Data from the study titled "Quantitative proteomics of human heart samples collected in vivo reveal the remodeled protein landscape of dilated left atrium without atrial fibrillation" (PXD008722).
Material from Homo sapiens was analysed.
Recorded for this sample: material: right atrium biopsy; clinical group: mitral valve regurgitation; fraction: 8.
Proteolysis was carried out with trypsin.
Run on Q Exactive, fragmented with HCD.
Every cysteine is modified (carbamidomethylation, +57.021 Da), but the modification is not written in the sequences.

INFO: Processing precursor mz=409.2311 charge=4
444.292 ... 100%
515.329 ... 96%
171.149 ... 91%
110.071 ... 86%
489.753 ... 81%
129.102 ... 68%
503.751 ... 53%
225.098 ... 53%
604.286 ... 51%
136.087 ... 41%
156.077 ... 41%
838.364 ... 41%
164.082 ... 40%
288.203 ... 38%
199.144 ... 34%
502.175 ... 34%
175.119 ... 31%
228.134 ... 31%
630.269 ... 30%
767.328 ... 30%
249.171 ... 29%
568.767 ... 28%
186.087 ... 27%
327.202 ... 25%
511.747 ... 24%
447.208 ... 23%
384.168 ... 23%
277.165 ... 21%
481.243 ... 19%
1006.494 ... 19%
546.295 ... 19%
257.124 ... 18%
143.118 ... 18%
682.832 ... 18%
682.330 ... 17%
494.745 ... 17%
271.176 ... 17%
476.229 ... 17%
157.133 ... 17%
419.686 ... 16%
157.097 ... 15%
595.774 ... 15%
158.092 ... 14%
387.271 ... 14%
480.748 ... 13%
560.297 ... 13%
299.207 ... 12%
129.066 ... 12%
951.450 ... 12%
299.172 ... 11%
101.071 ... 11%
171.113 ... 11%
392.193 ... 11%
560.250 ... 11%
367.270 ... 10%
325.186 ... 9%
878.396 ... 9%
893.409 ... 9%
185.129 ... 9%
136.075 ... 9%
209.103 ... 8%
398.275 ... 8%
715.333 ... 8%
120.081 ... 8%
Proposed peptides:
1. KYQDRDSLIAGVIR, probability 99%
PTMs: none
Formula: C71H120N22O22
Mass error: +0.3 ppm
Protein: TBC1 domain family member 17 (TBC1D17, Q9HA65)
Measured neutral mass: 1632.895 Da
Order not shown by the fragments: K1-S7
Peak labels: y4 444.292 | y5 515.329 | b8++ 503.751 | y2 288.203 | y1 175.119 | int(AGV) 228.134 | b7++ 447.208 | b8 1006.494 | b8-H2O++ 494.745 | y2-NH3 271.176 | y1-NH3 158.092 | y3 387.271 | b9++ 560.297 | Q immonium 101.071 | b7 893.409 | Y immonium 136.075